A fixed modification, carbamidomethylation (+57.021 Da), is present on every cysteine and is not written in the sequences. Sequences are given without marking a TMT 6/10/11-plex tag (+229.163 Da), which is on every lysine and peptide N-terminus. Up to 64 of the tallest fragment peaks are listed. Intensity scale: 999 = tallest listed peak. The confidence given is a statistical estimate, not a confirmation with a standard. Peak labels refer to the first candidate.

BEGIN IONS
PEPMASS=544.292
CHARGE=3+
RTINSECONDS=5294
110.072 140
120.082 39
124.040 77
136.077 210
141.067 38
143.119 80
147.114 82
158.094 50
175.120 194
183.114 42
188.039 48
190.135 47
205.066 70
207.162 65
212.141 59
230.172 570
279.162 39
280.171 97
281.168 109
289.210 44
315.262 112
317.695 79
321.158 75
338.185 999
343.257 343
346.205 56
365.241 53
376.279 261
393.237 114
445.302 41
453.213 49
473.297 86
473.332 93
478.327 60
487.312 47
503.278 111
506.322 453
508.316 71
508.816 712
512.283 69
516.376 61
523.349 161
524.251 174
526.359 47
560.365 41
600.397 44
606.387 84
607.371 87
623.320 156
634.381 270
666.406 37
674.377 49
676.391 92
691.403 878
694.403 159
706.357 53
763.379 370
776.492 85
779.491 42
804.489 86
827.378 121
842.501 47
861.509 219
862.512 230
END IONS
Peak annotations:
175.120	y1 +R
338.185	y2 +Y
453.213	y3 +N[+0.9840]
524.251	y4 +A
623.320	y5 +V
827.378	y7 +GM[+15.9949]
343.257	b1 +L
506.322	b2 +Y
634.381	b3 +Q
691.403	b4 +G
804.489	b5 +I
861.509	b6 +G
158.094	y1-NH3
321.158	y2-NH3
706.357	y6-CH4SO
763.379	y7-CH4SO
674.377	b4-NH3
315.262	a1
478.327	a2
606.387	a3
776.492	a5
205.066	GM[+15.9949] internal
136.077	imm Y
230.172	tag ion
862.512	b6 isotope
Sequence: LYQGIGM[+15.9949]VAN[+0.9840]YR
Conf.: very strong, 99%
Next best: nothing close
Elemental formula: C70[13C]4H116N17[15N]O21S | Matched intensity: 62% | Backbone bonds with an ion: 11 of 11 | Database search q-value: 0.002 | Organism: Desulfitobacterium hafniense | Residues the ladder does not order: none

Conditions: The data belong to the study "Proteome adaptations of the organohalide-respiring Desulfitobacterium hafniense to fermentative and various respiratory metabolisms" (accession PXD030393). The sample was sourced from Desulfitobacterium hafniense DCB-2. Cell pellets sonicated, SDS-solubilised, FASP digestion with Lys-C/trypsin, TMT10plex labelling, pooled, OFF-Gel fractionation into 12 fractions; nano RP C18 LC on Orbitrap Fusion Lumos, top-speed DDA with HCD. Enzyme used for proteolysis: trypsin. MS/MS on Orbitrap Fusion Lumos, fragmentation by HCD.